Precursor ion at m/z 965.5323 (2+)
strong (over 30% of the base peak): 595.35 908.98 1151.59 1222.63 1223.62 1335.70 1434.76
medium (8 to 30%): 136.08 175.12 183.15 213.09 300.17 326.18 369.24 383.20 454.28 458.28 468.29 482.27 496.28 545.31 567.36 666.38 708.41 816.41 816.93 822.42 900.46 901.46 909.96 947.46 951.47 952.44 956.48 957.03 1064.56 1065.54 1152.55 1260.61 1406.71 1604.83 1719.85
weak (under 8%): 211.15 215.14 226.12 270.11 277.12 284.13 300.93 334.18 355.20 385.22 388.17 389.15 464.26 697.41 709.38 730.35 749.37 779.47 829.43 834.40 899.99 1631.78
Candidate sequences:
1. LPN[+0.9840]GLVIASLENYSPVSR	almost certain, 99%
Modified residues: deamidation on N3; Elemental formula: C86H140N22O28; Theoretical neutral mass: 1929.0207 Da; Intensity explained: 65%; Bonds covered: 14 of 17; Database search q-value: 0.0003; Protein: Cytochrome b-c1 complex subunit 2, mitochondrial (UQCRC2, P22695); Precursor neutral mass: 1929.050 Da; Order not fixed by the main ion series: N12-Y13, P15-S17
Annotated peaks:
175.12: y1 +R
458.28: y4 +PVS
545.31: y5 +S
822.42: y7 +NY
951.47: y8 +E
1064.56: y9 +L
1151.59: y10 +S
1222.63: y11 +A
1335.70: y12 +I
1434.76: y13 +V
908.98: y17²⁺
211.15: b2 +LP
326.18: b3 +N[+0.9840]
383.20: b4 +G
496.28: b5 +L
595.35: b6 +V
779.47: b8 +IA
709.38: y13-NH3²⁺
899.99: y17-H2O²⁺
900.46: y17-NH3²⁺
183.15: a2
355.20: a4
468.29: a5
567.36: a6
957.03: precursor-NH3²⁺
213.09: PN[+0.9840] internal
270.11: PN[+0.9840]G internal
482.27: PN[+0.9840]GLV internal
136.08: imm Y

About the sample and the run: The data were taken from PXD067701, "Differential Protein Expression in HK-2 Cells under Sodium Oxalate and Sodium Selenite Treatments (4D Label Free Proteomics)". The specimen is from Homo sapiens. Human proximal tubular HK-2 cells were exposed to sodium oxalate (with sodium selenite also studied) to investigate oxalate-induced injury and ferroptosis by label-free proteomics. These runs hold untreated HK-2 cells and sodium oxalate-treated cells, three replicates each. Recorded for this sample: strain: HK-2; material: cells; treatment: sodium oxalate. Digestion: trypsin. Acquisition: HCD on Q Exactive.